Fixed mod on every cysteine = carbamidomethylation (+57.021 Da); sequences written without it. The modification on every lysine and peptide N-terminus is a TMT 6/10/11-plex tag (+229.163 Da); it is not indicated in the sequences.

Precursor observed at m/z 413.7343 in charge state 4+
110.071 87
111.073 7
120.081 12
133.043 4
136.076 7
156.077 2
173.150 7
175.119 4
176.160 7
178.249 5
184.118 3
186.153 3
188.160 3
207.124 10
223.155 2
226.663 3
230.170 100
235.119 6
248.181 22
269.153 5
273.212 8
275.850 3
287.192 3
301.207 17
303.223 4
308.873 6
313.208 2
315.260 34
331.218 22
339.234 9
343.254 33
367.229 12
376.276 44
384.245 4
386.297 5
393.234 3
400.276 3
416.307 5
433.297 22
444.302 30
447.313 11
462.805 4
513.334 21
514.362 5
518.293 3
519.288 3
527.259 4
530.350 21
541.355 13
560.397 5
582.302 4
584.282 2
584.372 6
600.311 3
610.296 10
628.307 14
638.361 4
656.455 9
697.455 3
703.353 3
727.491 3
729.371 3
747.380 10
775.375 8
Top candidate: HCTFPHLPGK, 99%
PTMs: only the fixed ones
Formula: C70[13C]8H120N18[15N]2O17S
Precursor error: +0.7 ppm
Cleavages seen: 7 of 9
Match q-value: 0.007
From protein: Deubiquitinating protein VCPIP1 (VCPIP1, Q96JH7)
Protein positions: 939-948
Residues the ladder does not order: P5-L7
Annotation: Imm-H (110.071) | Imm-H isotope (111.073) | Imm-F (120.081) | Imm-C(cam) (133.043) | b1++ (184.118) | whole tag (230.170) | a1 (339.234) | b1 (367.229) | y1 (376.276) | y2 (433.297) | b2 (527.259) | y3 (530.350) | a3 (600.311) | b3-H2O (610.296) | b3 (628.307) | a4 (747.380) | b4 (775.375)

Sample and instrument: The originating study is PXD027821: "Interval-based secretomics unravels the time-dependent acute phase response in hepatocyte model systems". This one is from Homo sapiens. The study measures time-resolved protein secretion of the hepatocyte cell lines HepG2 and HepaRG after acute-phase stimulation with IL1b or IL6, using short serum-free collection windows over several days. It also tests ADAM and matrix metalloprotease inhibitors, such as TAPI-0, for their effect on cell surface shedding. Samples were multiplexed with TMT labels. Sample details: material: secretome (cell culture supernatant). Protease: trypsin. Mass spectrometer used: Q Exactive.